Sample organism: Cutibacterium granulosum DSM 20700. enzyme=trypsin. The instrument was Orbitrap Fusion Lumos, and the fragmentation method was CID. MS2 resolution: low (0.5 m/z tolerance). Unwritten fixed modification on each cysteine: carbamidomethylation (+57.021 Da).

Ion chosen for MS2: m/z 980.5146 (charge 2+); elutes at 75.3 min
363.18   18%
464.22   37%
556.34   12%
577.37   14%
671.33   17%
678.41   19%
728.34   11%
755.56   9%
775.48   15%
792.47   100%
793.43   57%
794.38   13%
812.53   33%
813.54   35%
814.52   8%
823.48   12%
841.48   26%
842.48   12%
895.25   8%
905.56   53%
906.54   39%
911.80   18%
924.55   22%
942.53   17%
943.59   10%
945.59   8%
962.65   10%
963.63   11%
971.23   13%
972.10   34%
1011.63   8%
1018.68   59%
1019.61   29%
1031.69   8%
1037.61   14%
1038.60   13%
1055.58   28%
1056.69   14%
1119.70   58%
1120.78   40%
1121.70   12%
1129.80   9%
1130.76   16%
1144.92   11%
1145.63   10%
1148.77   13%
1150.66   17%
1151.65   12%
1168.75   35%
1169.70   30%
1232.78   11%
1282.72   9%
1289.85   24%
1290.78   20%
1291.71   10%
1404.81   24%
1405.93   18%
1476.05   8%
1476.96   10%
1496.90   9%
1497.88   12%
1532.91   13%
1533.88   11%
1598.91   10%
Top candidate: AVADAGADGLTLINTLTGMR (high, 99%)
PTMs: none
Monoisotopic mass: 1959.0095 Da
Explained intensity: 73%
Cleavages seen: 12 of 19
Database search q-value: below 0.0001
Organism: Cutibacterium granulosum
Precursor neutral mass: 1959.015 Da
Marked peaks:
y3: 363.18
y4: 464.22
b7: 556.34
y5: 577.37
b8: 671.33
y6: 678.41
b9: 728.34
y7-NH3: 775.48
y7: 792.47
y7 13C: 793.43
b10-H2O: 823.48
b10: 841.48
b10 13C: 842.48
y8: 905.56
y8 13C: 906.54
b11-H2O: 924.55
b11: 942.53
b11 13C: 943.59
y9: 1018.68
y9 13C: 1019.61
b12-H2O: 1037.61
b12: 1055.58
b12 13C: 1056.69
y10: 1119.70
y10 13C: 1120.78
b13-H2O: 1150.66
b13-H2O 13C: 1151.65
b13: 1168.75
b13 13C: 1169.70
y11: 1232.78
b14: 1282.72
y12: 1289.85
y12 13C: 1290.78
y13: 1404.81
y13 13C: 1405.93
b16: 1496.90
y15: 1532.91
y15 13C: 1533.88